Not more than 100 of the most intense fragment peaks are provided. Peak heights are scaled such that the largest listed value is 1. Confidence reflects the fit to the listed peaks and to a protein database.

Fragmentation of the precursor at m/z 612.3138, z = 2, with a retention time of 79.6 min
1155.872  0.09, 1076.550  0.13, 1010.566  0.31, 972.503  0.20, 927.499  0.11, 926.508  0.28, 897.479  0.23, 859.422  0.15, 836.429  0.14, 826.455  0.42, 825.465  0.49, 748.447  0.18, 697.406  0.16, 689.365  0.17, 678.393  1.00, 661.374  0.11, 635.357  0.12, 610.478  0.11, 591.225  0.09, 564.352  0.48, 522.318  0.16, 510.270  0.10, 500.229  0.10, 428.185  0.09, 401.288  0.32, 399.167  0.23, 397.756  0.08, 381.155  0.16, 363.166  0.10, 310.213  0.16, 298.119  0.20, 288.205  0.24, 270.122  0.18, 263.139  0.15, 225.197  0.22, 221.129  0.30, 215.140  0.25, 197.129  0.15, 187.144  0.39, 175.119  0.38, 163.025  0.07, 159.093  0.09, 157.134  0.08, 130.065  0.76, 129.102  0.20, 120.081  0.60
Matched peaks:
175.119 y1 +R
288.205 y2 +L
401.288 y3 +I
564.352 y4 +Y
678.393 y5 +N
825.465 y6 +F
926.508 y7 +T
298.119 b2 +(-17.03)-QW
399.167 b3 +T
661.374 y5-NH3
381.155 b3-H2O
270.122 a2
363.166 TFN internal
120.081 F immonium
159.093 W immonium
Best hit: (-17.03)-QWTFNYILR
Estimated probability: 99%
Mods: cyclisation to pyroglutamate on the N-terminus
Theoretical neutral mass: 1222.6135 Da
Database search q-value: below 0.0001
Protein match: Rab-like protein 6 (RABL6, Q3YEC7)
Protein's organism: Homo sapiens
Neutral mass: 1222.613 Da
Residues whose order the peaks leave open: Q1-W2

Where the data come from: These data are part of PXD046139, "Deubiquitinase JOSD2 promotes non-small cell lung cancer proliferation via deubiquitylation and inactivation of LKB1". Sample species: Homo sapiens. Conditions of this sample: material: cell lysate affinity pull-down. Proteins were digested with trypsin. Mass spectrometer: Q Exactive Plus. Fragmentation method: HCD.